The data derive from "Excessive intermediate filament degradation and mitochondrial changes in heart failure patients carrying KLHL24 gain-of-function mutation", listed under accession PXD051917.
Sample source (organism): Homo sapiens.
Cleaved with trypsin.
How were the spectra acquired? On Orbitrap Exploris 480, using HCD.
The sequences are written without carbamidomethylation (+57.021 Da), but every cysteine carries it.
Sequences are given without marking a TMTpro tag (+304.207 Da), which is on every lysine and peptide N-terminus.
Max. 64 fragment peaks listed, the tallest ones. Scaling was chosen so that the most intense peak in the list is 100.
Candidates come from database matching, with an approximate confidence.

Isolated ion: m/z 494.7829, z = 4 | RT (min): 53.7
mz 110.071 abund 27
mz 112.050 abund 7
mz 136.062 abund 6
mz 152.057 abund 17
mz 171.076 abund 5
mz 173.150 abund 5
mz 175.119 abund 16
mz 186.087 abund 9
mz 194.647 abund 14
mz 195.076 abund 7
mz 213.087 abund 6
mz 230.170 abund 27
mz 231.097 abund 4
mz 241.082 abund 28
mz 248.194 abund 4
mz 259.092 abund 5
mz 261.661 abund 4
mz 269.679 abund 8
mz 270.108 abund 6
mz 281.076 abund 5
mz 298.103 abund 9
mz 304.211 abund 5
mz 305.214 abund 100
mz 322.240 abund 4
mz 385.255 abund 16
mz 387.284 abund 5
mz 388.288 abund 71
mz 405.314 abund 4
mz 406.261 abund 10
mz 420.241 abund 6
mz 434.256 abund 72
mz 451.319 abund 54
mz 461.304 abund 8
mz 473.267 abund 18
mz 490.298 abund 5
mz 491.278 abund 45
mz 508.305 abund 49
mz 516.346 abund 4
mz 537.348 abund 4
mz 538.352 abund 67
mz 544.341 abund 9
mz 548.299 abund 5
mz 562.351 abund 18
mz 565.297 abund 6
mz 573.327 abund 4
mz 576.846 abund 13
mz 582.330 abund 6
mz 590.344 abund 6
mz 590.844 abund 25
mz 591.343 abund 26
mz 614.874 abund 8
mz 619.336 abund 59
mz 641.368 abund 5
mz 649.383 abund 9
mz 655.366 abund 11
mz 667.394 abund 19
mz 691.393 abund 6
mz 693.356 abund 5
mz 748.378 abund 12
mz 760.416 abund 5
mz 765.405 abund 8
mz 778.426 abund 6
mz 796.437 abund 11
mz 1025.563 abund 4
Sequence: EGQEKEESK - 0.99
Modified residues: only the fixed ones
Precursor mass error: -0.9 ppm
Intensity explained: 61%
Cleavages seen: 8 of 8
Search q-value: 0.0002
Protein: 26S proteasome non-ATPase regulatory subunit 7 (PSMD7, P51665)
Protein's organism: Homo sapiens
Measured neutral mass: 1975.102 Da
Explained peaks:
m/z 186.087: internal GQ
m/z 231.097: internal EE-CO
m/z 241.082: internal EE-H2O
m/z 259.092: internal EE
m/z 269.679: y2++
m/z 305.214: intact tag
m/z 406.261: a1+
m/z 434.256: b1+
m/z 451.319: y1+
m/z 473.267: b2-H2O+
m/z 491.278: b2+
m/z 538.352: y2+
m/z 544.341: internal EK-H2O
m/z 562.351: internal EK
m/z 582.330: b5-NH3++
m/z 590.844: b5++
m/z 591.343: a3+
m/z 614.874: y5++
m/z 619.336: b3+
m/z 649.383: y3-H2O+
m/z 655.366: b6++
m/z 667.394: y3+
m/z 691.393: internal EKE
m/z 748.378: b4+
m/z 778.426: y4-H2O+
m/z 796.437: y4+